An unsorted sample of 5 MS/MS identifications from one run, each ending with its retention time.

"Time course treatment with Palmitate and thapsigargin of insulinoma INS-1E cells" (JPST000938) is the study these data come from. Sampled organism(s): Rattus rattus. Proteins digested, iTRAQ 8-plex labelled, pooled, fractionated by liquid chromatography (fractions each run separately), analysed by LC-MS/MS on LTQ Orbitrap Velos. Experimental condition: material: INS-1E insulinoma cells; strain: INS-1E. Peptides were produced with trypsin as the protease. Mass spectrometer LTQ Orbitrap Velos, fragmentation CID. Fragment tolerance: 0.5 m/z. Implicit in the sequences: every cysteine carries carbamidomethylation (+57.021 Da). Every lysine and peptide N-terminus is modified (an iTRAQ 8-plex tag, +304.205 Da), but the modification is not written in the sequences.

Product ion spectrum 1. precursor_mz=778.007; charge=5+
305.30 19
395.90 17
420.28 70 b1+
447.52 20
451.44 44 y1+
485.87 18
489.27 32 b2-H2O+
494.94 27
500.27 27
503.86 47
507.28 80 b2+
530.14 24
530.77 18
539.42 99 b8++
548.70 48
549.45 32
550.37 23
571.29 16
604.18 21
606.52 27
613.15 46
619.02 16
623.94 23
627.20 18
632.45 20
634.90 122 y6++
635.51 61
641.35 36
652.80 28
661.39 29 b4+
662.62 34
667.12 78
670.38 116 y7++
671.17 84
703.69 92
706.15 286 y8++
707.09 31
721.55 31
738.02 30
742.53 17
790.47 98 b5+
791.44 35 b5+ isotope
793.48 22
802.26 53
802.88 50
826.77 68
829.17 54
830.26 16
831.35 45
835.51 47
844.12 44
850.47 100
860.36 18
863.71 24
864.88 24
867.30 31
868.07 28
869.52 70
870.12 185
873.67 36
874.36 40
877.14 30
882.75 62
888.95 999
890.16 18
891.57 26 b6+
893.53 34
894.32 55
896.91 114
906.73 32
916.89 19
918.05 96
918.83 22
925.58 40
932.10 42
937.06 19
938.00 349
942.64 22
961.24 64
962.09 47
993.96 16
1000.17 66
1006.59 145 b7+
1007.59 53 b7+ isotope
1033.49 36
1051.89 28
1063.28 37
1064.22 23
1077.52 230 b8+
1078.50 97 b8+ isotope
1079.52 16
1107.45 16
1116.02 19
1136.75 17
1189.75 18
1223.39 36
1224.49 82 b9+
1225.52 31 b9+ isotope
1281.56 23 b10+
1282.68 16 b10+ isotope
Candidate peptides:
1. DSPGETDAFGNSEGKEM(ox)VAAGDNKVK [confident]
Recorded at 47.1 min

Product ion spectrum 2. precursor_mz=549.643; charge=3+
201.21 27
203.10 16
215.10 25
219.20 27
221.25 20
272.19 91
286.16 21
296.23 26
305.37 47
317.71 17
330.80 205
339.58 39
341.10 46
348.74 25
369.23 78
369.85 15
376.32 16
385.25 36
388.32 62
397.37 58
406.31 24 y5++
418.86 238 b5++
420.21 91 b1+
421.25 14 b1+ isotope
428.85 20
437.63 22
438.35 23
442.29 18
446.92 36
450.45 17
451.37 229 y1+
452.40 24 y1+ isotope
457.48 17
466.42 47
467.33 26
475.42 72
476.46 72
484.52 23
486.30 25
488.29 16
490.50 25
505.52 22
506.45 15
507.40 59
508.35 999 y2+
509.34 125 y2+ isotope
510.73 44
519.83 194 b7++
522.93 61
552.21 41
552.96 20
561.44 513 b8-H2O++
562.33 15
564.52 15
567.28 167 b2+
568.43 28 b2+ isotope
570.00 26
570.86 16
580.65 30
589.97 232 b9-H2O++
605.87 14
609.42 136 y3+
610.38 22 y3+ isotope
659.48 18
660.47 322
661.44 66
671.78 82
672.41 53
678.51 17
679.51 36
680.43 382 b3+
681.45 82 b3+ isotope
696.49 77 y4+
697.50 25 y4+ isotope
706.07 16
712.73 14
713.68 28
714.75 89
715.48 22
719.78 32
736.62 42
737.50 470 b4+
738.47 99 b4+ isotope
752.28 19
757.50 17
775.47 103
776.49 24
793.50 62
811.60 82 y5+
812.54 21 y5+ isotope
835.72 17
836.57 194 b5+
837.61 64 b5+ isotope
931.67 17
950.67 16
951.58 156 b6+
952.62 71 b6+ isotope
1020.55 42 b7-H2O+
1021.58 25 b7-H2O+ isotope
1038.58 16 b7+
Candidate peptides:
1. DFIGVDSTGK [confident]
Recorded at 52.8 min

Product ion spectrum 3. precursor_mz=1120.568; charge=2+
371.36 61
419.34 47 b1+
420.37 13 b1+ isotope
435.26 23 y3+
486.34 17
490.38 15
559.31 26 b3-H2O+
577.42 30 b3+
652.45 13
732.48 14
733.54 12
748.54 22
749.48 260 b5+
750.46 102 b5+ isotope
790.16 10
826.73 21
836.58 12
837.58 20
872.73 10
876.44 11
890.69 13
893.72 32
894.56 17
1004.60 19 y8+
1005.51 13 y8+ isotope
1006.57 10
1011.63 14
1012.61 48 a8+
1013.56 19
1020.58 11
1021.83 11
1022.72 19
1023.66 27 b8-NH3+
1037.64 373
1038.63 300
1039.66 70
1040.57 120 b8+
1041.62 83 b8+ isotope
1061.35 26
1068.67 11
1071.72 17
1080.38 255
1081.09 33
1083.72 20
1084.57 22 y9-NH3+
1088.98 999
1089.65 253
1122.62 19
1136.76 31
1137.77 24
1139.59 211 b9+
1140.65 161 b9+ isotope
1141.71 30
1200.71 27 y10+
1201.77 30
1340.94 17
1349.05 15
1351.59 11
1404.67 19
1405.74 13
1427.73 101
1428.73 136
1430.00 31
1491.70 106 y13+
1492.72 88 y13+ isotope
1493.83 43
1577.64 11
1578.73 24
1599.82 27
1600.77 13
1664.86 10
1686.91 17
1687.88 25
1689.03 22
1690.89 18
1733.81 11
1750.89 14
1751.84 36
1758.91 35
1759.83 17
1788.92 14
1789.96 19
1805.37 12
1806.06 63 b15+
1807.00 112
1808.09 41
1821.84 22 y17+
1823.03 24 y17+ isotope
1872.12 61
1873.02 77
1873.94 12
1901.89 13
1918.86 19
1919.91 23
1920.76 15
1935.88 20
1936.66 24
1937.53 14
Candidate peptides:
1. NASGDSGFVPNNILDIM(ox)R [confident]
Recorded at 71.0 min

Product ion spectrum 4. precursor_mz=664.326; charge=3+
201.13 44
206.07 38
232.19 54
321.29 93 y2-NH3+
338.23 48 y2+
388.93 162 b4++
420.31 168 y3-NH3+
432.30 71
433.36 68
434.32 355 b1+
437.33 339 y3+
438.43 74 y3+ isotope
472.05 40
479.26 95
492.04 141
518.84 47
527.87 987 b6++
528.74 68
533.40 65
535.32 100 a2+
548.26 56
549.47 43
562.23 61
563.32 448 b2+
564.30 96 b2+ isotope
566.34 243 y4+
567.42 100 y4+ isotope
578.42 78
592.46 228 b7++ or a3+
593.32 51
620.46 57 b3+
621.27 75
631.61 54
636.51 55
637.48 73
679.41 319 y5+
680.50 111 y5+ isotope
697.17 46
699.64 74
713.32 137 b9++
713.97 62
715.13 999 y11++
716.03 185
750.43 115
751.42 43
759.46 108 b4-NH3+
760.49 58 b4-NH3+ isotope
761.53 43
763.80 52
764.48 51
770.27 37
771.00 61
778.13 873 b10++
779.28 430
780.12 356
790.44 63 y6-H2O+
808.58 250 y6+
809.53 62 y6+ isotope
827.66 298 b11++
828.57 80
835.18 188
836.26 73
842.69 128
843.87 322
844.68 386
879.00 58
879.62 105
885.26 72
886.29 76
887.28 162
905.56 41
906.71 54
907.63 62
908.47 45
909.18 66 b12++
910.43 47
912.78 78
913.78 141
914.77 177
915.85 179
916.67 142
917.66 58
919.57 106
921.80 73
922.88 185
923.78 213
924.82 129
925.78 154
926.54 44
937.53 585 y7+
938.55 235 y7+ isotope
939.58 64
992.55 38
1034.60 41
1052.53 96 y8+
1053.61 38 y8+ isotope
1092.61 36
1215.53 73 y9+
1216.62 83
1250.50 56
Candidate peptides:
1. EEGRYDEEIEVYR [confident]
Recorded at 50.5 min

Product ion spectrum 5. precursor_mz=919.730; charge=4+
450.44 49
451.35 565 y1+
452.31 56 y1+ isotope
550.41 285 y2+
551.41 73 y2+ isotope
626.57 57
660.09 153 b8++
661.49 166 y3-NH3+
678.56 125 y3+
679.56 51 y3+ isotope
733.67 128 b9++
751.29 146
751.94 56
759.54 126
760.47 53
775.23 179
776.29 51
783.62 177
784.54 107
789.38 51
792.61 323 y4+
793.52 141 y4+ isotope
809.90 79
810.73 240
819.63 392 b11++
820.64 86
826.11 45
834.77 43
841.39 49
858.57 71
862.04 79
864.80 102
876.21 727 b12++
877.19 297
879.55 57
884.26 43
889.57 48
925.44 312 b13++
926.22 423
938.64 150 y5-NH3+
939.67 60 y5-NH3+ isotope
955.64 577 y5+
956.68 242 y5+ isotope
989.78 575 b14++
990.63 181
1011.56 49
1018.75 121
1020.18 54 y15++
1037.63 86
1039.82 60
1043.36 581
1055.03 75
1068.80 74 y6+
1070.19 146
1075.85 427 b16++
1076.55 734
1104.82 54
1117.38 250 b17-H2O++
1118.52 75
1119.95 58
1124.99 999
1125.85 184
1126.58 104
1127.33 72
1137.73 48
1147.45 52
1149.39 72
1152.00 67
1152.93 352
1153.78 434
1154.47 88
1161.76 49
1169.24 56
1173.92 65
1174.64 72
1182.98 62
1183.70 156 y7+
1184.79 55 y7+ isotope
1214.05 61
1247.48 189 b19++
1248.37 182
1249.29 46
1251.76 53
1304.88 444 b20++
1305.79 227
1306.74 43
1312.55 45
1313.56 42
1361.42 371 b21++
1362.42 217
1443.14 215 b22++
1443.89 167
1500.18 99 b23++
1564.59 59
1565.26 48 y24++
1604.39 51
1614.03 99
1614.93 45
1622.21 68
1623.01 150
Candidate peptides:
1. LEQEFTEHFTAIVQGDTLEDIYNQVK [confident]
Recorded at 90.4 min